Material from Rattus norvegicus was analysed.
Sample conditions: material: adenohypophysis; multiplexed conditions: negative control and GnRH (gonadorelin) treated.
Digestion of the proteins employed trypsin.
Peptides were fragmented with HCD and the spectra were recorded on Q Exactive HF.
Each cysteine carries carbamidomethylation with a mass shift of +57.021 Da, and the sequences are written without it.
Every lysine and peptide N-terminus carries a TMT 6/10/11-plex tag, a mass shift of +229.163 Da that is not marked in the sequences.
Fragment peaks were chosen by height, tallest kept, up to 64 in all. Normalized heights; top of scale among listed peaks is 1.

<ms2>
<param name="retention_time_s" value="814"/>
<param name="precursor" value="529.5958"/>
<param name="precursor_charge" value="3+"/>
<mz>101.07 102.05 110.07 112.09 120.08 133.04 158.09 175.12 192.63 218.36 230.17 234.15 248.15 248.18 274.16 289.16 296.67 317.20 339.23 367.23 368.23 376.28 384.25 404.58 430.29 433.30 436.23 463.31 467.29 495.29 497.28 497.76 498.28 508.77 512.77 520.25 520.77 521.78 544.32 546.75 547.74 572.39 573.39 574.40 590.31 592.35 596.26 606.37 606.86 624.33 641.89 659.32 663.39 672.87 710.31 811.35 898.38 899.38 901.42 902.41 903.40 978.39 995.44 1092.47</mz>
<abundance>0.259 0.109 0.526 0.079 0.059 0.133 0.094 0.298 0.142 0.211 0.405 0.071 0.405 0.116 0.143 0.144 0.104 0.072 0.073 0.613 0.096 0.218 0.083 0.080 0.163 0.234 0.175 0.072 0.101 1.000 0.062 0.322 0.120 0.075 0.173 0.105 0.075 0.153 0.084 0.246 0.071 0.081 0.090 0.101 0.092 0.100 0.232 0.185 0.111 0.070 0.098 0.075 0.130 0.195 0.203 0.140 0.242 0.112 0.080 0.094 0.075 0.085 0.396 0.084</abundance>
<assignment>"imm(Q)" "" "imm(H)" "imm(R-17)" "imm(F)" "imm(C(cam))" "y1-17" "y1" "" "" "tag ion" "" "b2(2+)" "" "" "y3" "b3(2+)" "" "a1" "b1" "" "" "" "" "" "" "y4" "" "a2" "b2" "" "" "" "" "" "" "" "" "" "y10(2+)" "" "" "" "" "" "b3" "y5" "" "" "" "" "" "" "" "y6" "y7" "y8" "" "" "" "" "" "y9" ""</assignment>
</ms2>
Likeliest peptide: HQPPSTNCFGGR 0.99
Formula: C64[13C]4H104N21[15N]O20S | Mass error: +2.1 ppm | Bonds covered: 10 of 11 | Protein: E3 ubiquitin-protein ligase (Wwp2, A0ABK0LVG9) | Protein's organism: Rattus norvegicus | Neutral mass: 1585.766 Da | Residues whose order the peaks leave open: none